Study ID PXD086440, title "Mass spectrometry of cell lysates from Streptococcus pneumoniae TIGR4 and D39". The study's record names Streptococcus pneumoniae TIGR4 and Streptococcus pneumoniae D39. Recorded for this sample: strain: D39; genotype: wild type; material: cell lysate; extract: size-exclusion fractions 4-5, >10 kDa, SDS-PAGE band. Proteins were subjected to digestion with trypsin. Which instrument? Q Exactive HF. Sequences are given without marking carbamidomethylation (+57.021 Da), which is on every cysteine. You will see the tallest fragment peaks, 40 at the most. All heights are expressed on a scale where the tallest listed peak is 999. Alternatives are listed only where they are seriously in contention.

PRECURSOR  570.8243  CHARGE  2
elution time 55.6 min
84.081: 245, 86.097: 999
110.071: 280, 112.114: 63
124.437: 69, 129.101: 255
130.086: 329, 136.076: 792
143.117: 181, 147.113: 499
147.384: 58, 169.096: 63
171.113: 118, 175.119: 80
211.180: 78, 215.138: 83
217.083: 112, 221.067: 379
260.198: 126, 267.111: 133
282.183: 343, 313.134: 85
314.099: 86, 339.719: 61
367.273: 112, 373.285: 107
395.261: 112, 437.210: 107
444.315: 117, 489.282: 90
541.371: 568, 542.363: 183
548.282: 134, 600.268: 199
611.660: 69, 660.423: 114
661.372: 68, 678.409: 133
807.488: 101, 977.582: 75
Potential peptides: {"YGIEHPALIK": 0.99}
Monoisotopic mass: 1139.6339 Da
Precursor mass error: +0.1 ppm
Bond coverage: 8 of 9
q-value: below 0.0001
Protein match: Arginine--tRNA ligase (argS, Q04I94)
Protein positions: 290-299
Observed mass: 1139.634 Da
Order not shown by the fragments: G2-I3
Peak assignments: immonium L/I (86.097), immonium Y (136.076), y5 (541.371), y1 (147.113), int(PAL) (282.183), y1-NH3 (130.086), immonium H (110.071), y1-H2O (129.101), immonium K-NH3 (84.081), b5 (600.268), int(GI-CO) (143.117), int(EH) (267.111), y2 (260.198), int(GI) (171.113), y4 (444.315), y3 (373.285), y7 (807.488), y9 (977.582), int(PA) (169.096), y6++ (339.719)